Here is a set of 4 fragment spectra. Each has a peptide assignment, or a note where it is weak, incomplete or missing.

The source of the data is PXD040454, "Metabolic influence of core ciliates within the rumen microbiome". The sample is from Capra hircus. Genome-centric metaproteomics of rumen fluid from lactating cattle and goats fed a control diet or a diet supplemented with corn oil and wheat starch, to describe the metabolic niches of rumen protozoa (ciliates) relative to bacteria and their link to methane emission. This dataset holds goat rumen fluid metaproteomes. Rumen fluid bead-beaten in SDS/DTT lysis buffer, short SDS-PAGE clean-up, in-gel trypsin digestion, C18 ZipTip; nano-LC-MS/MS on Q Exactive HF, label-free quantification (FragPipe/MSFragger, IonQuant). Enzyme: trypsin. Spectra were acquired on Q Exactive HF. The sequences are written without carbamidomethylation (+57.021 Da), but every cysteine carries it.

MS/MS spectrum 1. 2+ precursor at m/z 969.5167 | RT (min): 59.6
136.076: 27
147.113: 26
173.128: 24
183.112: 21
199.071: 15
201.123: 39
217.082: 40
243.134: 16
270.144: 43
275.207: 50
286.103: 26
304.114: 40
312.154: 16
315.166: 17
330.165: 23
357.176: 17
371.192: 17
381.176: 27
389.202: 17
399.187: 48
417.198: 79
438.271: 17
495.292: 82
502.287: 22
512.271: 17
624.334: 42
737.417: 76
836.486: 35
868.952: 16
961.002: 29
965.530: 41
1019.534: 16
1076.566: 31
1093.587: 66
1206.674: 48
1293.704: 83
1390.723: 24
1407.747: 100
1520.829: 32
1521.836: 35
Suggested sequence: LSSELNSLQEVLEGYKK at M+1, 99%
Modified residues: none
Calculated mass: 1936.0153 Da
Order taken from the database: L1-S2, S3-E4
Fragment matches:
mz,ion
136.076,imm Y
147.113,y1
173.128,a2
183.112,b2-H2O
199.071,internal SE-H2O
201.123,b2
217.082,internal SE
243.134,internal EL
270.144,b3-H2O
275.207,y2
286.103,internal SSE-H2O
304.114,internal SSE
312.154,internal SEL-H2O
315.166,internal LNS
330.165,internal SEL
357.176,internal ELN
371.192,internal LQE
389.202,a4
399.187,b4-H2O
417.198,b4
438.271,y3
495.292,y4
512.271,b5-H2O
624.334,y5
737.417,y6
836.486,y7
868.952,y15 2+
965.530,y8
1076.566,y9-NH3
1093.587,y9
1206.674,y10
1293.704,y11
1390.723,y12-NH3
1407.747,y12
1520.829,y13
1521.836,y13 isotope

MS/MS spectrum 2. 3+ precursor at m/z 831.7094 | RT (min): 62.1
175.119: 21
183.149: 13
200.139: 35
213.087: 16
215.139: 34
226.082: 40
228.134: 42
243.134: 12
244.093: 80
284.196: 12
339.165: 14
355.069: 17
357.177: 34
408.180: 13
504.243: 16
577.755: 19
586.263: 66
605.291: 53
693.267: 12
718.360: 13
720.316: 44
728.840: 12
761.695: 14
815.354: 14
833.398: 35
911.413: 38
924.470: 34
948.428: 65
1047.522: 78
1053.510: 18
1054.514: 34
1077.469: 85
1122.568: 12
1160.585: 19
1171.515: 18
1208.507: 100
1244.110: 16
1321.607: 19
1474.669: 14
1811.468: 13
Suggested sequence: QNKDEEAINEIMEDLDTNQDK at M+1, 90%
Modified residues: none
Calculated mass: 2491.1020 Da
Order taken from the database: Q1-A7, I8-E10, N18-K21
Fragment matches:
mz,ion
200.139,internal IN-CO
215.139,internal EI-CO
226.082,b2-NH3
228.134,internal IN
243.134,internal EI
244.093,internal NE
339.165,internal INE-H2O
357.177,internal INE
408.180,b7 2+
504.243,y4
577.755,b10-NH3 2+
586.263,b10 2+
605.291,y5
720.316,y6
815.354,b7
833.398,y7
911.413,b8-NH3
948.428,y8
1077.469,y9
1171.515,b10
1208.507,y10
1321.607,y11

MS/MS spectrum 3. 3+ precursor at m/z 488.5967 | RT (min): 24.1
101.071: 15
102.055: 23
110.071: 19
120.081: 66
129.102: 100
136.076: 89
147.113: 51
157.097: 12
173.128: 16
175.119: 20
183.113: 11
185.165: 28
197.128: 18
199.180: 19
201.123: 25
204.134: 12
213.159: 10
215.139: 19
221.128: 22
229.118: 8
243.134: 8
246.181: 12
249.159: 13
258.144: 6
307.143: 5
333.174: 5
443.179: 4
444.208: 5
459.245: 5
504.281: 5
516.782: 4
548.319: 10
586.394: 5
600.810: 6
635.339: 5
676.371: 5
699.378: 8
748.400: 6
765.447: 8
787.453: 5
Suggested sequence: SPQTHYYAVAVVK at M+1, 60%
Fragment matches:
mz,ion
101.071,imm Q
110.071,imm H
129.102,y1-H2O
136.076,imm Y
147.113,y1
157.097,a2
173.128,y3 2+
246.181,y2
516.782,y9-NH3 2+
586.394,y6

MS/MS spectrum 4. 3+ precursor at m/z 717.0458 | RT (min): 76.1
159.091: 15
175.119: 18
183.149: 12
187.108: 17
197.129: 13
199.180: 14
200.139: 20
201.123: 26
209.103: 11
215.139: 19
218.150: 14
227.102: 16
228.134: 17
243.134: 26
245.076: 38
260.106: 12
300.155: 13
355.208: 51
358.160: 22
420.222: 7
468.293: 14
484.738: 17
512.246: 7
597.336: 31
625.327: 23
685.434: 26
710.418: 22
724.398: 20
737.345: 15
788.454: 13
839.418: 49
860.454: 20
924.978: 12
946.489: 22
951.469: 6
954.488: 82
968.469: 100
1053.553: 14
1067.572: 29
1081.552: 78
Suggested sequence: ADLEMQVESLKEELICLK at M+1, 45%
Fragment matches:
mz,ion
300.155,b3
420.222,y3
860.454,y14 2+
924.978,y15 2+